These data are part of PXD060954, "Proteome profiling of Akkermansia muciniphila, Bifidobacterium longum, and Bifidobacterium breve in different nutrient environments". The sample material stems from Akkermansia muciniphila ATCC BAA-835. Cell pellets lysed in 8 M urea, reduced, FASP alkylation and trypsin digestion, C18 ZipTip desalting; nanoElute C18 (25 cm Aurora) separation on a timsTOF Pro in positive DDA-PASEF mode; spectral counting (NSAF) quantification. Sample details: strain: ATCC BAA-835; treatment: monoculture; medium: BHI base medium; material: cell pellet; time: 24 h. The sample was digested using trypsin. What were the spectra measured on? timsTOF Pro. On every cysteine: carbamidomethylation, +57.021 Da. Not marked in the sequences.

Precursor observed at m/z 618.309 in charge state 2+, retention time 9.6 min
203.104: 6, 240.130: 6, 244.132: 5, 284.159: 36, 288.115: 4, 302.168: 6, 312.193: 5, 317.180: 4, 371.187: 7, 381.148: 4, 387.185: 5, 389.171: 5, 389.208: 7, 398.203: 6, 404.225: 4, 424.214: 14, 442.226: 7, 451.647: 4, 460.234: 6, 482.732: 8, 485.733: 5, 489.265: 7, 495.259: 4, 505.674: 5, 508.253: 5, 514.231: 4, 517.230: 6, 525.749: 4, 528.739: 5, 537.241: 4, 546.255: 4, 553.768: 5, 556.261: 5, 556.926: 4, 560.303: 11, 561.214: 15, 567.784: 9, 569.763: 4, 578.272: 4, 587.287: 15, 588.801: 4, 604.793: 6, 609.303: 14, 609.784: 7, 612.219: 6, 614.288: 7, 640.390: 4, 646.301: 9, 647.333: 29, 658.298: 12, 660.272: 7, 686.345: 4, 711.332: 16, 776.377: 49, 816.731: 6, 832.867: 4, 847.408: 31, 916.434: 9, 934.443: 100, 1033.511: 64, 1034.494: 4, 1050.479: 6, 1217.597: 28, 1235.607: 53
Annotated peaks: 489.265: y4; 560.303: y5; 647.333: y6; 776.377: y7; 847.408: y8; 424.214: y8^2; 934.443: y9; 1033.511: y10; 567.784: y11^2; 203.104: b2; 302.168: b3; 389.208: b4; 460.234: b5; 244.132: y2-NH3; 916.434: y9-H2O; 508.253: y10-H2O^2; 284.159: b3-H2O; 371.187: b4-H2O; 442.226: b5-H2O; 658.298: b7-H2O; 609.303: precursor-H2O^2; 609.784: precursor-NH3^2; 1235.607: precursor; 387.185: int(VSAE)
Peptide call: TTVSAESADLNK
P(correct): 99%
Alternative assignments: none found
Theoretical neutral mass: 1234.6041 Da
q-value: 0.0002
Protein: Outer membrane autotransporter barrel domain protein (Amuc_0687, B2UPY9)
Measured neutral mass: 1234.603 Da
Termini: one end was not made by the enzyme
Residues whose order the peaks leave open: D9-K12